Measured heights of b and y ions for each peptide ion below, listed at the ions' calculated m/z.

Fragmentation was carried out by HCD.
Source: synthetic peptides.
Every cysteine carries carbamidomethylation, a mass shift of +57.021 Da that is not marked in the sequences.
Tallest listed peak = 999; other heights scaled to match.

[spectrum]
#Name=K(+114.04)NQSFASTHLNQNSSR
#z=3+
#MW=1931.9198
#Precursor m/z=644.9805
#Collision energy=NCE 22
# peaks
955.470,120 (y8) / 845.898,430 (y15^2+) / 818.411,330 (y7) / 788.877,999 (y14^2+) / 724.847,959 (y13^2+) /
719.347,80 (b5) / 705.327,460 (y6) / 681.331,480 (y12^2+) / 671.829,130 (b11^2+) / 614.807,300 (b10^2+) /
607.797,390 (y11^2+) / 591.284,140 (y5) / 572.279,420 (b4) / 558.265,330 (b9^2+) / 528.763,140 (y9^2+) /
485.247,250 (b3) / 478.239,190 (y8^2+) / 357.188,260 (b2)

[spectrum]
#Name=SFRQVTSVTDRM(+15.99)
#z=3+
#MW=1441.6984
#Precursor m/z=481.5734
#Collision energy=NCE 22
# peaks
905.484,50 (b8) / 825.377,90 (y7) / 806.416,190 (b7) / 724.329,470 (y6) / 719.383,160 (b6) /
639.333,20 (b11^2+) / 637.297,240 (y5) / 618.336,200 (b5) / 604.806,70 (y10^2+) / 538.229,999 (y4) /
519.267,140 (b4) / 503.769,70 (b9^2+) / 453.246,80 (b8^2+) / 437.181,180 (y3) / 413.192,70 (y7^2+) /
403.711,120 (b7^2+) / 362.668,60 (y6^2+) / 360.195,300 (b6^2+) / 322.154,30 (y2) / 319.152,90 (y5^2+) /
309.672,80 (b5^2+) / 269.618,100 (y4^2+) / 260.137,30 (b4^2+) / 235.108,30 (b2)

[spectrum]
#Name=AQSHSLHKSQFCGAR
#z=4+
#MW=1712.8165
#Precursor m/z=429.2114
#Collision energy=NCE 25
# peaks
953.462,20 (y8) / 825.367,90 (y7) / 738.335,30 (y6) / 714.352,20 (y12^2+) / 645.822,240 (y11^2+) /
626.315,20 (b11^2+) / 610.277,80 (y5) / 602.306,60 (y10^2+) / 552.781,20 (b10^2+) / 548.267,160 (y14^3+) /
545.764,170 (y9^2+) / 505.581,999 (y13^3+) / 477.235,130 (y8^2+) / 476.570,140 (y12^3+) / 471.223,20 (b12^3+) /
463.208,200 (y4) / 430.884,30 (y11^3+) / 424.194,30 (b4) / 417.879,20 (b11^3+) / 364.179,30 (y9^3+) /
305.642,20 (y5^2+) / 303.178,240 (y3) / 246.156,20 (y2) / 232.108,20 (y4^2+) / 200.103,130 (b2) /
175.119,40 (y1)

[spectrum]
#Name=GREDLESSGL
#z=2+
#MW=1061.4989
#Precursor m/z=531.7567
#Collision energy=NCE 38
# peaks
931.412,390 (b9) / 874.390,230 (b8) / 849.384,30 (y8) / 787.358,300 (b7) / 700.326,829 (b6) /
571.283,609 (b5) / 458.199,999 (b4) / 394.183,10 (b7^2+) / 363.187,20 (y4) / 350.667,20 (b6^2+) /
343.172,60 (b3) / 286.145,40 (b5^2+) / 276.155,110 (y3) / 214.130,70 (b2) / 189.123,859 (y2) /
132.102,859 (y1)

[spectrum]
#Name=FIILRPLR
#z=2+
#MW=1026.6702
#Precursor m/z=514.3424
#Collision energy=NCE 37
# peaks
880.609,23 (y7) / 853.566,149 (b7) / 767.525,241 (y6) / 740.482,23 (b6) / 654.441,126 (y5) /
643.429,172 (b5) / 541.357,69 (y4) / 440.808,230 (y7^2+) / 385.256,471 (y3) / 384.266,218 (y6^2+) /
374.244,161 (b3) / 327.724,103 (y5^2+) / 322.218,23 (b5^2+) / 288.203,46 (y2) / 271.182,80 (y4^2+) /
261.160,781 (b2) / 175.119,999 (y1)

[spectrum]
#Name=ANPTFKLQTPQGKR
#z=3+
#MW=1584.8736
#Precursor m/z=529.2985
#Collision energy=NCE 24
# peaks
700.904,999 (y12^2+) / 686.394,15 (y6) / 652.378,75 (y11^2+) / 601.854,75 (y10^2+) / 585.347,75 (y5) /
528.320,30 (y9^2+) / 464.272,30 (y8^2+) / 293.177,45 (y5^2+) / 186.087,268 (b2) / 175.119,15 (y1)

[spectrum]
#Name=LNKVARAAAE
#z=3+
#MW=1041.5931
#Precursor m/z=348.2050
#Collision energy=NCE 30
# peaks
824.510,143 (b8) / 753.473,82 (b7) / 687.378,245 (y7) / 588.310,245 (y6) / 526.335,82 (b5) /
465.262,61 (y9^2+) / 455.298,122 (b4) / 448.277,61 (b9^2+) / 412.759,449 (b8^2+) / 408.240,41 (y8^2+) /
377.240,204 (b7^2+) / 341.722,143 (b6^2+) / 228.134,367 (b2) / 219.098,122 (y2) / 148.060,999 (y1)

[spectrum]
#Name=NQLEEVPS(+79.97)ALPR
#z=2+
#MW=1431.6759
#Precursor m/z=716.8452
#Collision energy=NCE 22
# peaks
1258.572,50 (b11) / 1190.582,410 (y10) / 1161.519,60 (b10) / 1077.498,280 (y9) / 948.455,210 (y8) /
819.412,200 (y7) / 720.344,999 (y6) / 713.346,589 (b6) / 659.824,70 (y11^2+) / 623.291,100 (y5) /
614.278,200 (b5) / 595.794,30 (y10^2+) / 485.235,200 (b4) / 385.256,70 (y3) / 356.193,280 (b3) /
272.172,230 (y2) / 243.109,549 (b2) / 175.119,110 (y1)

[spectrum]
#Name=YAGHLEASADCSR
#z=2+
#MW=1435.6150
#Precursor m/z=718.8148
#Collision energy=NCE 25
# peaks
1202.522,50 (y11) / 1175.479,30 (b11) / 1145.500,40 (y10) / 1015.448,180 (b10) / 1008.441,819 (y9) /
900.421,40 (b9) / 895.357,999 (y8) / 829.384,80 (b8) / 766.315,619 (y7) / 742.352,270 (b7) /
695.278,380 (y6) / 671.315,400 (b6) / 637.283,280 (y12^2+) / 608.246,160 (y5) / 601.765,969 (y11^2+) /
573.254,539 (y10^2+) / 542.272,689 (b5) / 537.209,90 (y4) / 429.188,589 (b4) / 422.182,270 (y3) /
262.151,40 (y2) / 235.108,60 (b2) / 175.119,80 (y1)